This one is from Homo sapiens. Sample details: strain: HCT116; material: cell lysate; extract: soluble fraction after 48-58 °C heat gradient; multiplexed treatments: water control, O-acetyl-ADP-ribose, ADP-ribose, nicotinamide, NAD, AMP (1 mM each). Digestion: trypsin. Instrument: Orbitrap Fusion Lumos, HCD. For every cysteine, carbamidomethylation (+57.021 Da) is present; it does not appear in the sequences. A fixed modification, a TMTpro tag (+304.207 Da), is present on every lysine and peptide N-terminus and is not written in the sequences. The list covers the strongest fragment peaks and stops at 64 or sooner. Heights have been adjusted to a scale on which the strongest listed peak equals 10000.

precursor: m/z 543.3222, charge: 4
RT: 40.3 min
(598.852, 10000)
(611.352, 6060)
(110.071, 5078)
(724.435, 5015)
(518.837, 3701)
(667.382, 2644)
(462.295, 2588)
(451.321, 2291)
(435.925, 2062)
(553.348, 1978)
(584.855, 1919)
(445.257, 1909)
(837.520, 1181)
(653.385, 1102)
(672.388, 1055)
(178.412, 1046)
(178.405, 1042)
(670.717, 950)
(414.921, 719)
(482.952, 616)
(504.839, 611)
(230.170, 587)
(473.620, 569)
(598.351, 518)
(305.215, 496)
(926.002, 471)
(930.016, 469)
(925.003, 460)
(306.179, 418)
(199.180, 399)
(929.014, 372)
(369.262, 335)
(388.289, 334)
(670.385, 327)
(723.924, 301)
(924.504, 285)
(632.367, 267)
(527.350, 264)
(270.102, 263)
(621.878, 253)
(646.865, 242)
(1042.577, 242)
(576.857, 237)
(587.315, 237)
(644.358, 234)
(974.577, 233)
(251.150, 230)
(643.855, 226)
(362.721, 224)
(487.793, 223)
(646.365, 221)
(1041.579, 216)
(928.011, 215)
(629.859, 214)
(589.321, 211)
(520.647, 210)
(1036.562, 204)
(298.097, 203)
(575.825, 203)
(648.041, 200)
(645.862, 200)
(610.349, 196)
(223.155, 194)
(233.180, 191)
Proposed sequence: KGEICHLLCK, 0.99
Formula: C77[13C]21H167N19[15N]6O24S2
Protein match: Peptidyl-prolyl cis-trans isomerase FKBP5 (FKBP5, Q13451)
Species: Homo sapiens
Precursor neutral mass: 2169.260 Da
Order not fixed by the main ion series: G2-E3
Matched peaks:
(598.852, 10000) "b5 2+"
(611.352, 6060) "y2"
(110.071, 5078) "immonium H"
(724.435, 5015) "y3"
(518.837, 3701) "b4 2+"
(667.382, 2644) "b6 2+"
(462.295, 2588) "b3 2+"
(451.321, 2291) "y1"
(435.925, 2062) "unknown"
(553.348, 1978) "unknown"
(584.855, 1919) "unknown"
(445.257, 1909) "b6 3+"
(837.520, 1181) "y4"
(653.385, 1102) "unknown"
(672.388, 1055) "unknown"
(178.412, 1046) "unknown"
(178.405, 1042) "unknown"
(670.717, 950) "unknown"
(414.921, 719) "unknown"
(482.952, 616) "b7 3+"
(504.839, 611) "unknown"
(230.170, 587) "unknown"
(473.620, 569) "unknown"
(598.351, 518) "unknown"
(305.215, 496) "tag ion"
(926.002, 471) "unknown"
(930.016, 469) "unknown"
(925.003, 460) "unknown"
(306.179, 418) "y2 2+"
(199.180, 399) "unknown"
(929.014, 372) "unknown"
(369.262, 335) "b1 2+"
(388.289, 334) "unknown"
(670.385, 327) "unknown"
(723.924, 301) "b7 2+"
(924.504, 285) "unknown"
(632.367, 267) "unknown"
(527.350, 264) "unknown"
(270.102, 263) "internal CH-CO"
(621.878, 253) "unknown"
(646.865, 242) "unknown"
(1042.577, 242) "unknown"
(576.857, 237) "unknown"
(587.315, 237) "unknown"
(644.358, 234) "unknown"
(974.577, 233) "y5"
(251.150, 230) "internal HL"
(643.855, 226) "unknown"
(362.721, 224) "y3 2+"
(487.793, 223) "y5 2+"
(646.365, 221) "unknown"
(1041.579, 216) "unknown"
(928.011, 215) "unknown"
(629.859, 214) "unknown"
(589.321, 211) "unknown"
(520.647, 210) "b8 3+"
(1036.562, 204) "unknown"
(298.097, 203) "internal CH"
(575.825, 203) "unknown"
(648.041, 200) "unknown"
(645.862, 200) "unknown"
(610.349, 196) "unknown"
(223.155, 194) "internal HL-CO"
(233.180, 191) "unknown"